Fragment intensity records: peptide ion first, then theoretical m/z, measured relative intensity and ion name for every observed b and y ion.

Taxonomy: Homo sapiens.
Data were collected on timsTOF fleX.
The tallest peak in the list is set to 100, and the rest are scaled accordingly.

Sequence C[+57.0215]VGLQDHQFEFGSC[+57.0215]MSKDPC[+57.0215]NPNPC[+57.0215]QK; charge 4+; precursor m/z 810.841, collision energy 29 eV
m=317.128 h=53 <b3>; m=372.179 h=76 <y6 2+>; m=429.200 h=100 <y7 2+>; m=430.212 h=45 <b4>;
m=532.255 h=33 <y4>; m=607.767 h=48 <b10 2+>; m=646.298 h=21 <y5>; m=673.297 h=29 <b6>;
m=679.303 h=61 <y11 2+>; m=709.812 h=6 <b12 2+>; m=722.819 h=36 <y12 2+>; m=743.350 h=54 <y6>;
m=810.356 h=28 <b7>; m=833.343 h=31 <b14 2+>; m=868.355 h=37 <y14 2+>; m=898.863 h=52 <b15 2+>;
m=938.415 h=26 <b8>; m=1013.916 h=50 <y17 2+>; m=1078.437 h=15 <y18 2+>; m=1192.482 h=31 <b20 2+>

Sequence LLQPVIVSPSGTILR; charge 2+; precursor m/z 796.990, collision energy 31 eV
m=355.234 h=100 <b3>; m=452.287 h=42 <b4>; m=551.355 h=10 <b5>; m=664.439 h=98 <b6>;
m=743.441 h=73 <y7>; m=763.508 h=56 <b7>; m=830.473 h=35 <y8>; m=850.540 h=38 <b8>;
m=929.541 h=98 <y9>; m=1042.625 h=55 <y10>; m=1141.694 h=42 <y11>; m=1238.747 h=88 <y12>

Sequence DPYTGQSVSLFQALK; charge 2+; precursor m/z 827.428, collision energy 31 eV
m=260.197 h=96 <y2>; m=331.234 h=70 <y3>; m=376.150 h=71 <b3>; m=459.293 h=38 <y4>;
m=477.198 h=100 <b4>; m=534.219 h=67 <b5>; m=606.361 h=35 <y5>; m=662.278 h=42 <b6>;
m=719.445 h=38 <y6>; m=749.310 h=43 <b7>; m=806.477 h=38 <y7>; m=848.378 h=51 <b8>;
m=905.545 h=67 <y8>; m=992.578 h=40 <y9>; m=1120.636 h=43 <y10>; m=1177.658 h=45 <y11>;
m=1195.563 h=39 <b11>; m=1278.705 h=20 <y12>

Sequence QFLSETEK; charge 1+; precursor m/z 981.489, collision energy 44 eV
m=377.203 h=64 <y3>; m=506.246 h=17 <y4>; m=706.341 h=77 <b6>; m=706.362 h=84 <y6>;
m=835.383 h=100 <b7>; m=853.430 h=94 <y7>

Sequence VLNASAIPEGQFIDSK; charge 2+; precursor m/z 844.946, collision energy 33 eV
m=213.160 h=13 <b2>; m=327.203 h=34 <b3>; m=349.172 h=17 <y3>; m=398.240 h=19 <b4>;
m=462.256 h=13 <y4>; m=485.272 h=24 <b5>; m=556.309 h=41 <b6>; m=609.324 h=19 <y5>;
m=669.393 h=100 <b7>; m=737.383 h=5 <y6>; m=766.446 h=11 <b8>; m=794.404 h=17 <y7>;
m=895.488 h=10 <b9>; m=923.447 h=8 <y8>; m=1020.500 h=76 <y9>; m=1080.568 h=9 <b11>;
m=1133.584 h=27 <y10>; m=1204.621 h=15 <y11>; m=1227.637 h=8 <b12>; m=1291.653 h=5 <y12>;
m=1340.721 h=11 <b13>; m=1362.690 h=5 <y13>

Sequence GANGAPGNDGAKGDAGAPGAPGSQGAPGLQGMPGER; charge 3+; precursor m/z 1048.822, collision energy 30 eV
m=361.183 h=8 <y3>; m=739.835 h=59 <b18 2+>; m=754.311 h=48 <b9>; m=769.873 h=52 <y16 2+>;
m=882.428 h=57 <y19 2+>; m=988.446 h=55 <b24 2+>; m=1016.957 h=57 <b25 2+>; m=1052.476 h=63 <b26 2+>;
m=1169.573 h=32 <y12>; m=1196.077 h=100 <y27 2+>; m=1253.551 h=67 <b15>

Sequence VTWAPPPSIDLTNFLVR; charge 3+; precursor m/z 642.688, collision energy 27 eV
m=387.203 h=27 <b3>; m=387.271 h=54 <y3>; m=458.240 h=42 <b4>; m=534.340 h=55 <y4>;
m=555.293 h=69 <b5>; m=648.383 h=54 <y5>; m=686.385 h=55 <y12 2+>; m=734.912 h=66 <y13 2+>;
m=749.430 h=100 <y6>; m=770.430 h=79 <y14 2+>; m=836.430 h=49 <b8>; m=862.515 h=63 <y7>;
m=949.514 h=96 <b9>; m=977.541 h=51 <y8>; m=1064.541 h=63 <b10>; m=1177.625 h=44 <b11>;
m=1274.710 h=20 <y11>